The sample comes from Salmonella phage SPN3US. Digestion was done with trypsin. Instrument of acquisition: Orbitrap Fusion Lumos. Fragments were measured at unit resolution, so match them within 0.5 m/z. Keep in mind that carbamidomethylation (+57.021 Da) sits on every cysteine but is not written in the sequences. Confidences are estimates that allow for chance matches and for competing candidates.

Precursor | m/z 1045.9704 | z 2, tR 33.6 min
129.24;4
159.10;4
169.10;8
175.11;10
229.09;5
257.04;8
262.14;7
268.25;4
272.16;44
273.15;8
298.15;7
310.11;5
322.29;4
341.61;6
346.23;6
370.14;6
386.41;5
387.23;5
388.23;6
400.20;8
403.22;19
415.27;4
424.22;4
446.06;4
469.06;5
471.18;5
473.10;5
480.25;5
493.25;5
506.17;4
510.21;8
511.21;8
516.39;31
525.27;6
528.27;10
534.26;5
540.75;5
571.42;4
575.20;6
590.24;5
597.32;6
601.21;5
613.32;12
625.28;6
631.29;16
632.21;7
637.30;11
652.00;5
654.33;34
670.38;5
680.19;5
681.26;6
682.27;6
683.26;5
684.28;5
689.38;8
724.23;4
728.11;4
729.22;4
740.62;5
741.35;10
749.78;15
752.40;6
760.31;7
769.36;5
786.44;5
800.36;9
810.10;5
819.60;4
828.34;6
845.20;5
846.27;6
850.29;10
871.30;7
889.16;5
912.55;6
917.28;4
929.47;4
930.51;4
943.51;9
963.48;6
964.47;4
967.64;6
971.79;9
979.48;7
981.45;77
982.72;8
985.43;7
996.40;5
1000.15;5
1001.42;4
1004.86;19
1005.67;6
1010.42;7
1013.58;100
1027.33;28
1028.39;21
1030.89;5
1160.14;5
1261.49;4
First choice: ETDM(+15.99)PLFYSLEDKDERS (tentative, 55%)
Neutral mass: 2089.926 Da
Assigned peaks: 262.14 (y2+), 346.23 (b3+), 493.25 (b4+), 590.24 (b5+), 800.36 (y13++), 850.29 (b7+), 981.45 (y16++), 1013.58 (b8+)